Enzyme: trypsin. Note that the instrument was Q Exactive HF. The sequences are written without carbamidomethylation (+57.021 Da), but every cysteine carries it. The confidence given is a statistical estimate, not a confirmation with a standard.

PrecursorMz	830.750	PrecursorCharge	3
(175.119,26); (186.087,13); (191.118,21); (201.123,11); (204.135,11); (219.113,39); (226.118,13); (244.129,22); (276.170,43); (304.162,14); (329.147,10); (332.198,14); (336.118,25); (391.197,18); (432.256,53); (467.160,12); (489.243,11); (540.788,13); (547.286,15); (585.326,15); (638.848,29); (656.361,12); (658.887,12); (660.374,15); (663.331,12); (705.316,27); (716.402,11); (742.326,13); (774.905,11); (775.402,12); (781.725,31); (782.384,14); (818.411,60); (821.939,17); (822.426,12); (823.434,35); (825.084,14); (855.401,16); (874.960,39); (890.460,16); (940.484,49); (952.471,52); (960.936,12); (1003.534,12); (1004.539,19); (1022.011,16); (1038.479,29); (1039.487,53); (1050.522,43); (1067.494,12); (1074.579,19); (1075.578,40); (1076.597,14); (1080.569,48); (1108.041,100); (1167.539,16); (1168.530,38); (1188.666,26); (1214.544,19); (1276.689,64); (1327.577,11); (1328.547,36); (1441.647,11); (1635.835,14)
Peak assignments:
mz,ion
175.119,y1+
432.256,y4+
547.286,y5+
660.374,y6+
823.434,y7+
952.471,y8+
1080.569,y9+
540.788,y9++
1276.689,y11+
638.848,y11++
774.905,y14++
1635.835,y15+
818.411,y15++
874.960,y16++
940.484,y17++
1022.011,y18++
1050.522,y19++
1108.041,y20++
781.725,y21+++
276.170,b2+
391.197,b3+
742.326,b6+
855.401,b7+
1214.544,b11+
186.087,int. GQ
201.123,int. IS
226.118,int. QP
244.129,int. KD
336.118,int. DGY
467.160,int. DGYM
775.402,y14++ 13C
Suggested sequence: FKDGYMISSGQPVKEYIDSAVR
Confidence: 99%
Modifications: none
Monoisotopic mass: 2489.2261 Da
Matched intensity: 60%
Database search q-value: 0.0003
Measured neutral mass: 2489.228 Da
Residues the ladder does not order: S9-Q11, P12-V13, S19-V21